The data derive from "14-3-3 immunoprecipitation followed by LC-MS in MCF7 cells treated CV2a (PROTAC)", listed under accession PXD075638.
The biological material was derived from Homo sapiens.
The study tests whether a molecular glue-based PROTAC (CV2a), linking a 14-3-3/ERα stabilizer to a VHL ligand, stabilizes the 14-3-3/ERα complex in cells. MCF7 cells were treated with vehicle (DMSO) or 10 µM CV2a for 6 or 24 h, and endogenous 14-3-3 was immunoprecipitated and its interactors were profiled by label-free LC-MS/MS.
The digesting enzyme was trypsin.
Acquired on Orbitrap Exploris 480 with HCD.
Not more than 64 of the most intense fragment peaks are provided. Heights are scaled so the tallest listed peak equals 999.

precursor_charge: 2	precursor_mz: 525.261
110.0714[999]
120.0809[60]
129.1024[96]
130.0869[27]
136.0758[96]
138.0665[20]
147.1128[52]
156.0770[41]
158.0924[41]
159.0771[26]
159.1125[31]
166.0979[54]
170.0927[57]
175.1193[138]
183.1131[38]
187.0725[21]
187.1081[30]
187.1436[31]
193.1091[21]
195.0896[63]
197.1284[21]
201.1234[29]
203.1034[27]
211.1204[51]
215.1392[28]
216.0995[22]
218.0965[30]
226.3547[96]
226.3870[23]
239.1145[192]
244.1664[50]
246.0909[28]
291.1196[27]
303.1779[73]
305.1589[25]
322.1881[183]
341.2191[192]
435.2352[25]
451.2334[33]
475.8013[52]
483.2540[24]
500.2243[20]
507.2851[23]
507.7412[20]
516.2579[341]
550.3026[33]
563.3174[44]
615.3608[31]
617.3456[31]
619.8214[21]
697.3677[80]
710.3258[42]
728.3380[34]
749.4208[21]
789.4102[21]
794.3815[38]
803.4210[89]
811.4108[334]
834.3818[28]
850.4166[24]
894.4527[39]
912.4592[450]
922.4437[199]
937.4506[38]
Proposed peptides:
1) HTNFVEFR	99%
Elemental formula: C48H68N14O13 | Monoisotopic mass: 1048.5090 Da | Intensity explained: 61% | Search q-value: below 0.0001
Labelled peaks: 110.0714 imm(H), 912.4592 y7, 516.2579 p-H2O²⁺, 811.4108 y6, 239.1145 b2, 322.1881 y2, 175.1193 y1, 697.3677 y5, 120.0809 imm(F), 211.1204 a2, 710.3258 b6-H2O, 158.0924 y1-NH3, 894.4527 y7-H2O, 794.3815 y6-NH3, 728.3380 b6, 451.2334 y3, 550.3026 y4, 305.1589 y2-NH3, 216.0995 TN internal, 500.2243 b4